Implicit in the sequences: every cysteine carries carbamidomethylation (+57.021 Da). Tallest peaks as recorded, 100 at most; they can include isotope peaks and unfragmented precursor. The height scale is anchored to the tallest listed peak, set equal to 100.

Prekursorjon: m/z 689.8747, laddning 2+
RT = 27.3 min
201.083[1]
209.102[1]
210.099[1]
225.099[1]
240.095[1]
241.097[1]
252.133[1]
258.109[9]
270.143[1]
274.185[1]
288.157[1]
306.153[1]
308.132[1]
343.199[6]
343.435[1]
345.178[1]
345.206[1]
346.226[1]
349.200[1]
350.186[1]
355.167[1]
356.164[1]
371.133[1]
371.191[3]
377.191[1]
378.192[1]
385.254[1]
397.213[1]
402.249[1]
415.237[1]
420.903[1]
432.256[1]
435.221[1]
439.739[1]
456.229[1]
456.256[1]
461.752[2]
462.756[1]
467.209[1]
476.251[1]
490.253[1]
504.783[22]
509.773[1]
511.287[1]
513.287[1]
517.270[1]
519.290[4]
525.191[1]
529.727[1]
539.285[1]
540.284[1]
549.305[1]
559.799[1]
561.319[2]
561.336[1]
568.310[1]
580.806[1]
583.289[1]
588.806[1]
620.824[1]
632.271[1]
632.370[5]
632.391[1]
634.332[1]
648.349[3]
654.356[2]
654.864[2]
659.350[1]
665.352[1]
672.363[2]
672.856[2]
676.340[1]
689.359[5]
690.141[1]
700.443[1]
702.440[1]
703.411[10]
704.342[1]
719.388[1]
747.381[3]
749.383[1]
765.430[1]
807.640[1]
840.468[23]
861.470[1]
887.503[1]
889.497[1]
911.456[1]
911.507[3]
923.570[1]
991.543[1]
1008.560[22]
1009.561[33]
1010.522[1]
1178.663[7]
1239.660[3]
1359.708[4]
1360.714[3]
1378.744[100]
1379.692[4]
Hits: {"AEGLPAHALSASVR": "99%"}
Modified residues: none
Formula: C59H99N19O19
Calculated monoisotopic mass: 1377.7365 Da
Precursor error: -1.2 ppm
Backbone bonds with an ion: 12 of 13
Taxon: Caulobacter vibrioides
Residues whose order the peaks leave open: V13-R14
Marked peaks: 274.185 (y2); 432.256 (y4); 519.290 (y5); 632.370 (y6); 703.411 (y7); 840.468 (y8); 911.507 (y9); 456.256 (y9(2+)); 1008.560 (y10); 504.783 (y10(2+)); 561.319 (y11(2+)); 1178.663 (y12); 654.356 (y13(2+)); 201.083 (b2); 258.109 (b3); 371.191 (b4); 539.285 (b6); 676.340 (b7); 747.381 (b8); 509.773 (b11(2+)); 343.199 (y7-18(2+)); 991.543 (y10-17); 240.095 (b3-18); 511.287 (a6); 648.349 (a7); 719.388 (a8); 1378.744 (precursor); 209.102 (int. AH); 345.178 (int. SASV); 377.191 (int. PAHA); 378.192 (int. PAHA isotope)

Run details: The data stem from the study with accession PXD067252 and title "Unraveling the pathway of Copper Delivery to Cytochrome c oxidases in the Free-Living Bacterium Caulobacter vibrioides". Sample organism: Caulobacter vibrioides NA1000. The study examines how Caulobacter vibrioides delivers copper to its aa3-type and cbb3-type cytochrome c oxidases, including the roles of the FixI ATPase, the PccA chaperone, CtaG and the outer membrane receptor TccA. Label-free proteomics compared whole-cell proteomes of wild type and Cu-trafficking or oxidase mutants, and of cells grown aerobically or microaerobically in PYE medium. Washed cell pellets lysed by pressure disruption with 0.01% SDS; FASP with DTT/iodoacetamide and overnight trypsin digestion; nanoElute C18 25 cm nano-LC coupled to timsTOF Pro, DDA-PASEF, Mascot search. Cleaved with trypsin. MS instrument: timsTOF Pro.